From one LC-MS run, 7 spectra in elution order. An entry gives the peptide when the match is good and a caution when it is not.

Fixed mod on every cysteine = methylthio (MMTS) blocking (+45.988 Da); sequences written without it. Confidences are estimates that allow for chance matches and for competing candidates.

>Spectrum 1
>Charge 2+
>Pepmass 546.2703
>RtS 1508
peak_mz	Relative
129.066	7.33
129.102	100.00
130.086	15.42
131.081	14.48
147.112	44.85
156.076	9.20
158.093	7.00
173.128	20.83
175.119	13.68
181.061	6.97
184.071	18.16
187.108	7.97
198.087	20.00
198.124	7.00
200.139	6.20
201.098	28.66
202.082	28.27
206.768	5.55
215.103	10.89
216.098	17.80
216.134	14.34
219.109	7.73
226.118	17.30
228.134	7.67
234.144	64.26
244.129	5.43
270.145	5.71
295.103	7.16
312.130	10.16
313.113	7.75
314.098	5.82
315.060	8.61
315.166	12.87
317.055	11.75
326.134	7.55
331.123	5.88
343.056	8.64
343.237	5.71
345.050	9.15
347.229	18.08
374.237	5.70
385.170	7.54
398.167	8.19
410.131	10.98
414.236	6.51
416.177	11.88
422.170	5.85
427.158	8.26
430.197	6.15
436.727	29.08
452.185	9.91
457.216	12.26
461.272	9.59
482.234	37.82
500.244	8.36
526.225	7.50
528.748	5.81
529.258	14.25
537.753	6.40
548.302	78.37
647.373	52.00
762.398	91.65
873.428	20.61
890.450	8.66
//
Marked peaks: 147.112: y1 +K, 234.144: y2 +S, 347.229: y3 +I, 461.272: y4 +N, 548.302: y5 +S, 647.373: y6 +V, 762.398: y7 +D, 890.450: y8 +Q, 202.082: b3 +GGS, 129.102: y1-H2O, 130.086: y1-NH3, 216.134: y2-H2O, 873.428: y8-NH3, 436.727: y8-H2O(2+), 184.071: b3-H2O, 312.130: b4-H2O, 313.113: b4-NH3, 427.158: b5-H2O, 526.225: b6-H2O, 537.753: prec-NH3(2+), 187.108: internal-VS, 198.087: internal-SQ-H2O, 200.139: internal-NI-CO, 215.103: internal-DV, 216.098: internal-SQ, 228.134: internal-NI, 315.166: internal-SNI, 331.123: internal-SQD, 414.236: internal-VSNI, 416.177: internal-DVSN
Best candidate: GGSQDVSNISK - confident
Mods: none; Chemical formula: C43H74N14O19; Error: +0.5 ppm; Intensity explained: 68%

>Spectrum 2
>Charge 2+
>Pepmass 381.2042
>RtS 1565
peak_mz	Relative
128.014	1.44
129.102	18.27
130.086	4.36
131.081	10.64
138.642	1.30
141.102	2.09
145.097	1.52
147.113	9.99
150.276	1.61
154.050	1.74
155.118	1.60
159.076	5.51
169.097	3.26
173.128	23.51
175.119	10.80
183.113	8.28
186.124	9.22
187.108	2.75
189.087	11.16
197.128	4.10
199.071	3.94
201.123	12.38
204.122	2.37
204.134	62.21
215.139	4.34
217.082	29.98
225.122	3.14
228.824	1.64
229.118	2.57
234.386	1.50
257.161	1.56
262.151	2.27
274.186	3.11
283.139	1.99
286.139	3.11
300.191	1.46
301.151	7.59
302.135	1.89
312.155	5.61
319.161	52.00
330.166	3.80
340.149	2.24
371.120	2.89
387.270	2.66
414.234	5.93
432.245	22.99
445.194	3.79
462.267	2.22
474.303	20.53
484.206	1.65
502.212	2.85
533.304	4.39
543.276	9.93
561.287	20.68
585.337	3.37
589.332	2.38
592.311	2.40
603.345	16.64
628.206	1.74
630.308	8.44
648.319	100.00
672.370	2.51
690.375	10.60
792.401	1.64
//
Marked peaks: 147.113: y1 +K, 204.134: y2 +G, 319.161: y3 +D, 432.245: y4 +I, 561.287: y5 +E, 648.319: y6 +S, 201.123: b2 +IS, 330.166: b3 +E, 129.102: y1-H2O, 130.086: y1-NH3, 186.124: y2-H2O, 187.108: y2-NH3, 301.151: y3-H2O, 302.135: y3-NH3, 414.234: y4-H2O, 543.276: y5-H2O, 630.308: y6-H2O, 183.113: b2-H2O, 312.155: b3-H2O, 173.128: a2, 189.087: internal-SE-CO, 199.071: internal-SE-H2O, 217.082: internal-SE, 229.118: internal-ID, 286.139: internal-IDG, 445.194: internal-SEID
Best candidate: ISEIDGK - confident
Mods: none; Chemical formula: C32H56N8O13; Error: -3.7 ppm; Intensity explained: 75%
Likely interfering peptide: ASESLVR [z=2] - 159.076: b2, 175.119: y1, 274.186: y2, 387.270: y3, 474.303: y4, 603.345: y5, 690.375: y6

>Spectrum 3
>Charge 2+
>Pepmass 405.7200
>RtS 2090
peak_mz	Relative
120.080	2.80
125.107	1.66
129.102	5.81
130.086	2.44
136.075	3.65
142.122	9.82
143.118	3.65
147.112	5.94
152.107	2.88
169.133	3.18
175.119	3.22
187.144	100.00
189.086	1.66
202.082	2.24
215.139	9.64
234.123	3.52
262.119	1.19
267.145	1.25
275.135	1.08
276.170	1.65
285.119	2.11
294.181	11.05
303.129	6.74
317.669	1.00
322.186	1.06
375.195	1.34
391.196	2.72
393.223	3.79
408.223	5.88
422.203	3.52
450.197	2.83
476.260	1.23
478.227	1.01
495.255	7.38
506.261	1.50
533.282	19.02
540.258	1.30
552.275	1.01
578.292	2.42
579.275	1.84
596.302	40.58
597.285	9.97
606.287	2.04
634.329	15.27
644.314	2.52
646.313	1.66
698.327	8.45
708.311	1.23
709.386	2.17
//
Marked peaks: 147.112: y1 +K, 294.181: y2 +F, 408.223: y3 +N, 495.255: y4 +S, 596.302: y5 +T, 709.386: y6 +I, 215.139: b2 +TI, 129.102: y1-H2O, 130.086: y1-NH3, 276.170: y2-H2O, 391.196: y3-NH3, 478.227: y4-NH3, 578.292: y5-H2O, 579.275: y5-NH3, 646.313: b6-H2O, 187.144: a2, 189.086: internal-TS, 202.082: internal-SN, 234.123: internal-NF-CO, 262.119: internal-NF, 285.119: internal-TSN-H2O, 303.129: internal-TSN, 450.197: internal-TSNF, 120.080: imm. F
Best candidate: TITSNFK - confident
Mods: none; Chemical formula: C36H59N9O12; Error: -3.5 ppm; Intensity explained: 68%

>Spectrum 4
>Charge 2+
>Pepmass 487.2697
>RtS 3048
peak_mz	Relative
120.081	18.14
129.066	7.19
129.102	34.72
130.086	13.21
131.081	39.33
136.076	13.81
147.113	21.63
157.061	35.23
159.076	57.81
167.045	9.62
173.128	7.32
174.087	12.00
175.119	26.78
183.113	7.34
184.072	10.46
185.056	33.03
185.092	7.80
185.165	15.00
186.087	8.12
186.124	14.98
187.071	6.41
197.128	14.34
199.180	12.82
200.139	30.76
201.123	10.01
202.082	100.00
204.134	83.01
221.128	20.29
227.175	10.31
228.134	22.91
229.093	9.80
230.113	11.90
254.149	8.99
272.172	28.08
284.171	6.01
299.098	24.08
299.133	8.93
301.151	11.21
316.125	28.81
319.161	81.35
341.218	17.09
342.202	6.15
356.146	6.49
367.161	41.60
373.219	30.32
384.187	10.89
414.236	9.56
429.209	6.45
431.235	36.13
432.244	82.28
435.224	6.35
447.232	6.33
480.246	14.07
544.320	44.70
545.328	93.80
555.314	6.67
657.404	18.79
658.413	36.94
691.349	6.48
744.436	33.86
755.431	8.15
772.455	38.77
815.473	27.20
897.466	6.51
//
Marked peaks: 175.119: y1 +R, 431.235: y4 +GQA, 544.320: y5 +L, 657.404: y6 +L, 744.436: y7 +S, 815.473: y8 +A, 159.076: b2 +SA, 230.113: b3 +A, 299.133: b4-H2O, 131.081: a2
Best candidate: SAASLLGQAR - probable
Mods: none; Chemical formula: C40H72N14O14; Error: -10.7 ppm; Intensity explained: 20%

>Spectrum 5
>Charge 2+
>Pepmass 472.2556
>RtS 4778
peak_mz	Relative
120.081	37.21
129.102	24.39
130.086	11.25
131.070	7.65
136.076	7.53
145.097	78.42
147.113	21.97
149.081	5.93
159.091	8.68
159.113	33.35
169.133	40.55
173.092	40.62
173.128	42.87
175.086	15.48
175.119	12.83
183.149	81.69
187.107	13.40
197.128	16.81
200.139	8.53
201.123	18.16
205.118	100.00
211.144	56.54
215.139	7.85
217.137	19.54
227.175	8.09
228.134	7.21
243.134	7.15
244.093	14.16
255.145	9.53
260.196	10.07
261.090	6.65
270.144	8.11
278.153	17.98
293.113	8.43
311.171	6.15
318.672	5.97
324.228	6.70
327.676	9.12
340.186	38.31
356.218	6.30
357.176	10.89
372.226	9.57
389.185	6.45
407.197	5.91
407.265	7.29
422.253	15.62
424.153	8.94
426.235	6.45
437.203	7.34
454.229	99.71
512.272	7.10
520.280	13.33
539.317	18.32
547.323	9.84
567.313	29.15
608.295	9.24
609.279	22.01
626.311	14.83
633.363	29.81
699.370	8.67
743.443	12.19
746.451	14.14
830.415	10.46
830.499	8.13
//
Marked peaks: 205.118: y2 +SV, 173.092: b2 +TA, 270.144: b3 +P, 512.272: b5 +IE, 626.311: b6 +N, 187.107: y2-H2O, 145.097: a2, 340.186: internal-PIE, 357.176: internal-IEN, 454.229: internal-PIEN, 567.313: internal-PIENI
Best candidate: TAPIENISV - likely

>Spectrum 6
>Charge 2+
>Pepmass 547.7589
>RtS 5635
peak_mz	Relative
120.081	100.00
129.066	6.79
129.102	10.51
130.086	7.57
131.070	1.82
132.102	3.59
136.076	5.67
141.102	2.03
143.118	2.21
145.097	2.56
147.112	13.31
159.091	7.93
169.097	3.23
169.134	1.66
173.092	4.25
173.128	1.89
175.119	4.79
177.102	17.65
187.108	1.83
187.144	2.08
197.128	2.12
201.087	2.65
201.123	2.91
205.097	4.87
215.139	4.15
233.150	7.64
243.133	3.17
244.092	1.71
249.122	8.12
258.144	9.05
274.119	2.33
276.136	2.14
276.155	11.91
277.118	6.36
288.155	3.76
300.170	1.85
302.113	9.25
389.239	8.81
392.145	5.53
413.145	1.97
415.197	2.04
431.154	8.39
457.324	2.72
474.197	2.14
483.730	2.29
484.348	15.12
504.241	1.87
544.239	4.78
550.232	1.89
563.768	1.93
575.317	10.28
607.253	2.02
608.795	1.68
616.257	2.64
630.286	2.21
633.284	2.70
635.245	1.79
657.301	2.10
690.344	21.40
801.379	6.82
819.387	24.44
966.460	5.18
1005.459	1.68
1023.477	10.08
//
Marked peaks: 147.112: y1 +K, 276.155: y2 +E, 389.239: y3 +L, 575.317: y4 +W, 690.344: y5 +D, 819.387: y6 +E, 966.460: y7 +F, 483.730: y7(2+), 1023.477: y8 +G, 129.066: b2 +AG, 276.136: b3 +F, 129.102: y1-H2O, 130.086: y1-NH3, 258.144: y2-H2O, 801.379: y6-H2O, 1005.459: y8-H2O, 177.102: internal-GF-CO, 205.097: internal-GF, 215.139: internal-LE-CO, 243.133: internal-LE, 249.122: internal-FE-CO, 274.119: internal-DW-CO, 277.118: internal-FE, 300.170: internal-WL, 302.113: internal-DW, 392.145: internal-FED, 413.145: internal-EDW-H2O, 415.197: internal-DWL, 431.154: internal-EDW, 544.239: internal-EDWL, 120.081: imm. F, 159.091: imm. W
Best candidate: AGFEDWLEK - confident
Mods: none; Chemical formula: C51H71N11O16; Error: -4.4 ppm; Intensity explained: 77%

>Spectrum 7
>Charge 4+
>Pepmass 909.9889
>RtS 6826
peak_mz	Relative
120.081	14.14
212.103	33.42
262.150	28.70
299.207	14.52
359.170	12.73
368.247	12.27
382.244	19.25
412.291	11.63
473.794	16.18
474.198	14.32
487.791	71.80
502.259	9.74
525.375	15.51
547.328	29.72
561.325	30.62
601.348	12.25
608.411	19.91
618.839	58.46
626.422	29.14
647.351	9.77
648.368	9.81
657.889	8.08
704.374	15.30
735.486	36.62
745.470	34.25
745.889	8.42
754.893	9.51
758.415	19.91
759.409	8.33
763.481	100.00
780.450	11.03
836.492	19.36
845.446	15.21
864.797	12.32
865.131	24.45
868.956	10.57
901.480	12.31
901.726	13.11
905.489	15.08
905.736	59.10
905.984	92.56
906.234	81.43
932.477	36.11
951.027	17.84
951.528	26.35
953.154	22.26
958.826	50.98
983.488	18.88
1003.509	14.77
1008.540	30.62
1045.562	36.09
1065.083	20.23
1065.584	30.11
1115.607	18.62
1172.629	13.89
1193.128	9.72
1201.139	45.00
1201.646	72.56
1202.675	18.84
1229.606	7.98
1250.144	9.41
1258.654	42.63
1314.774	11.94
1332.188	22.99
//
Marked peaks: none made
Best candidate: unknown

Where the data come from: This one is from Marchantia polymorpha. Proteins were subjected to digestion with trypsin. Data were collected with HCD fragmentation on Orbitrap Exploris 480.